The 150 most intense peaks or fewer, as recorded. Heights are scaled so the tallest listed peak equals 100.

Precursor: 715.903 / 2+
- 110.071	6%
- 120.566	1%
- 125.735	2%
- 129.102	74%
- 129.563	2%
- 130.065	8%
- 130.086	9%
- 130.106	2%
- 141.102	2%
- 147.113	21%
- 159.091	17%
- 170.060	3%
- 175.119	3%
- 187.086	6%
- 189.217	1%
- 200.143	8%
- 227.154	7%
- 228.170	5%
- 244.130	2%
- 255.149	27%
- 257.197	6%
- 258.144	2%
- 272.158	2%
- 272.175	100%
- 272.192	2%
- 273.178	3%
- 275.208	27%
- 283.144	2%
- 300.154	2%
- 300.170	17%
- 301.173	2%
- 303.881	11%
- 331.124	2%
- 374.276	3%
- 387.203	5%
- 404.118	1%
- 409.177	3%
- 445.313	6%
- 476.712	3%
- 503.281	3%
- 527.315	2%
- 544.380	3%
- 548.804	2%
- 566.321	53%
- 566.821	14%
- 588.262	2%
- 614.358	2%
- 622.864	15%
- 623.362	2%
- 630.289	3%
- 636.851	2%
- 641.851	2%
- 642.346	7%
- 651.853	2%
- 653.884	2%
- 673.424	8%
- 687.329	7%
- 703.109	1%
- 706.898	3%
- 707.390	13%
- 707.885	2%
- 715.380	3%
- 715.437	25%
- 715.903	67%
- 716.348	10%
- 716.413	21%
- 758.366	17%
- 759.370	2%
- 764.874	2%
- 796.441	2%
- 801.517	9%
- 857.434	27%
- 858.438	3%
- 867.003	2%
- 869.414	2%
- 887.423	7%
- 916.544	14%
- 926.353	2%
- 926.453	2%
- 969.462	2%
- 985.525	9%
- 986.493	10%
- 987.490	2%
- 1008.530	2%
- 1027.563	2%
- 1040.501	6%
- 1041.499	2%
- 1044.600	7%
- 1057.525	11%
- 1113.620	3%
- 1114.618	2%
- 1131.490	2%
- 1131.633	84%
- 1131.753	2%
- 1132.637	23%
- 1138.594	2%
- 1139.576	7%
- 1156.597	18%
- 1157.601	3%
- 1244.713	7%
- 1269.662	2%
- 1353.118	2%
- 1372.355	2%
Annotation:
ion	m/z
y1 +K	147.113
y2 +K	275.208
y3 +V	374.276
y4 +A	445.313
y5 +V	544.380
y6 +E	673.424
y7 +K	801.517
y8 +D	916.544
y9 +Q	1044.600
y10 +S	1131.633
y10²⁺	566.321
y11 +I	1244.713
y11²⁺	622.864
b2 +WI	300.170
b3 +S	387.203
b5 +QD	630.289
b7 +KE	887.423
b8 +V	986.493
b9 +A	1057.525
b10 +V	1156.597
y1-H2O	129.102
y1-NH3	130.086
y2-H2O	257.197
y10-H2O	1113.620
b7-H2O	869.414
b8-NH3	969.462
b9-NH3	1040.501
b10-H2O	1138.594
b10-NH3	1139.576
a2	272.175
p-H2O²⁺	706.898
p-NH3²⁺	707.390
p²⁺	715.903
int. VK	228.170
int. DK	244.130
int. KE	258.144
int. EVA	300.154
int. SQD	331.124
immonium W	159.091
a2 isotope	273.178
b2 isotope	301.173
y10²⁺ isotope	566.821
y11²⁺ isotope	623.362
p-NH3²⁺ isotope	707.885
b8 isotope	987.490
b9-NH3 isotope	1041.499
y10-H2O isotope	1114.618
y10 isotope	1132.637
b10 isotope	1157.601
Interpretation: WISQDKEVAVKK (confident)
Modified residues: none
Theoretical neutral mass: 1429.7929 Da
Matched intensity: 72%
Cleavages seen: 11 of 11
Species: Homo sapiens
Observed mass: 1429.791 Da

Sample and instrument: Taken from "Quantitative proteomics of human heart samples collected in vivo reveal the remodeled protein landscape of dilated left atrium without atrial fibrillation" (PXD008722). Source organism: Homo sapiens. Recorded for this sample: material: right atrium biopsy; clinical group: mitral valve regurgitation; fraction: 1. Protease used: trypsin. Spectra from Q Exactive, fragmentation method HCD.